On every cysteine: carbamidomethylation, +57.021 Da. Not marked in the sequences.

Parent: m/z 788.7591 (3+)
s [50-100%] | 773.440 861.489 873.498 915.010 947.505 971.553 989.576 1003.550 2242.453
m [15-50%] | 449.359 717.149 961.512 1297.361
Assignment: DGSVLM[Oxidation]SISLDQLKAPELLYR
Confidence: 90%
Mods: oxidation on M6 | Precursor error: +6.3 ppm | Matched intensity: 54% | Bonds covered: 5 of 20 | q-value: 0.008 | Neutral mass: 2363.255 Da | Order not fixed by the main ion series: D1-V4, L5-M6, S7-I8, S9-L13, A15-R21
Labelled peaks:
y15(2+) 873.498
y8 989.576
y17(2+) 1003.550
y7 861.489
y17-CH4SO(2+) 971.553
y13(2+) 773.440

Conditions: The sample was taken from Arabidopsis thaliana. Sample details: strain: Col-0; time: 2.5 weeks growth; medium: soil, 16 hour photoperiod. Cleaved with trypsin. Spectrometer: Q Exactive.